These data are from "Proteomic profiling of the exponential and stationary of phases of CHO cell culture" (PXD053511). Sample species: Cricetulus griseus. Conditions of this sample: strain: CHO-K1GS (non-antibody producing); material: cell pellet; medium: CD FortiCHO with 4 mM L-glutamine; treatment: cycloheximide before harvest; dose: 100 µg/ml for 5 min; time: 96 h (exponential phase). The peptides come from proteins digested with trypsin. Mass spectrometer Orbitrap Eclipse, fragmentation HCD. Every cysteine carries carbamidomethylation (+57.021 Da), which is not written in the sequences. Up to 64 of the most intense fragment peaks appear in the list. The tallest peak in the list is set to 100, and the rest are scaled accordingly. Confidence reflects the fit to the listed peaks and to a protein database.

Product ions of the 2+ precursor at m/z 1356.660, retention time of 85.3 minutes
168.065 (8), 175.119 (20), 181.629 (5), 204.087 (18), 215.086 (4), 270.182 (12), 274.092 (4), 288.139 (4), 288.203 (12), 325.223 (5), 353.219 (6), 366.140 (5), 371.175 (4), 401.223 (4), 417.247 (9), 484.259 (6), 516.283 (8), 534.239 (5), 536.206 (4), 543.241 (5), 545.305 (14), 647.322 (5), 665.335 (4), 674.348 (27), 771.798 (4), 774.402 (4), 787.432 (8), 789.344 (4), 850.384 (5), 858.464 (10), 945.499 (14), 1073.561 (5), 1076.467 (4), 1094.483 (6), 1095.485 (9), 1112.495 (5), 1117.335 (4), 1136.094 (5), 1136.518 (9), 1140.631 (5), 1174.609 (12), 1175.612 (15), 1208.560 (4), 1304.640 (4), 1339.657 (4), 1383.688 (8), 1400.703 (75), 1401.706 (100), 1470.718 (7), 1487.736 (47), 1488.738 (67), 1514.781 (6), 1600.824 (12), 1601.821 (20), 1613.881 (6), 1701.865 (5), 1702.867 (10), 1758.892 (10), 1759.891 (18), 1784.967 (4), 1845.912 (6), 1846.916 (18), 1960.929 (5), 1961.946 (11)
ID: LGVMTYSDSGTLSPETQSAIEQEIR (0.99)
PTMs: none
Share of listed intensity explained: 75%
Residues the ladder does not order: L1-V3, T5-Y6, S7-D8, P14-E15
Ion assignments:
y1+: 175.119
b3+: 270.182
int(GVM): 288.139
y2+: 288.203
b4+: 401.223
y3+: 417.247
b5-H2O+: 484.259
int(PETQS): 543.241
y4+: 545.305
b6-H2O+: 647.322
b6+: 665.335
y5+: 674.348
y6+: 787.432
y7+: 858.464
y8+: 945.499
y9+: 1073.561
b11-H2O+: 1094.483
b11+: 1112.495
y10+: 1174.609
y10+ iso1: 1175.612
y12-NH3+: 1383.688
y12+: 1400.703
y12+ iso1: 1401.706
y13-NH3+: 1470.718
y13+: 1487.736
y13+ iso1: 1488.738
y14+: 1600.824
y14+ iso1: 1601.821
y15+: 1701.865
y15+ iso1: 1702.867
y16+: 1758.892
y16+ iso1: 1759.891
y17+: 1845.912